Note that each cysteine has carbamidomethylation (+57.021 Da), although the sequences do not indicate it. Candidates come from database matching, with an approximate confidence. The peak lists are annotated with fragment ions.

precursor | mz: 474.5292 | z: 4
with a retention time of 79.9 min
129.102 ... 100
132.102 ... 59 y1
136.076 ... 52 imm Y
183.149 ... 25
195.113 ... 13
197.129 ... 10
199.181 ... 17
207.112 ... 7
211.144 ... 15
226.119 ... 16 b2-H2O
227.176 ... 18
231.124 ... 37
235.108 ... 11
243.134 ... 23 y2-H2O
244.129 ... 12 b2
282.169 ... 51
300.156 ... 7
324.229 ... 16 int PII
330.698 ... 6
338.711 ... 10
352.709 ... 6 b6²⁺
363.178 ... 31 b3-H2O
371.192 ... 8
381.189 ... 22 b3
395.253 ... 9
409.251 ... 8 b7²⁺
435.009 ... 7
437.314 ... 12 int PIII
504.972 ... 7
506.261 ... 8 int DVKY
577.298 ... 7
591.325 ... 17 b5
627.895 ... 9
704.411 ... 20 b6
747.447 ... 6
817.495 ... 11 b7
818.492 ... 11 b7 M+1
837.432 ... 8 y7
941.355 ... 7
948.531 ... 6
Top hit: DKHPIIILKDVKYAEL (0.90)
PTMs: none | Monoisotopic mass: 1894.0928 Da | Matched intensity: 46% | Backbone bonds with an ion: 7 of 15 | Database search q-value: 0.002 | Source protein: Longitudinals lacking protein-like isoform X1 (LOC113498135, A0A7E5VZW9) | Position in protein: 66-81 | Taxon: Trichoplusia ni | Precursor neutral mass: 1894.088 Da | Order taken from the database: D1-K2, P4-I5, L8-K9, D10-E15

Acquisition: Organism of origin: Trichoplusia ni. The sample: strain: High Five cells; material: purified recombinant human UBR4/KCMF1/CALM1 complex with copurified insect proteins; extract: HisTrap affinity and size-exclusion purification. Digestion: Asp-N. Setup: Orbitrap Exploris 480, HCD.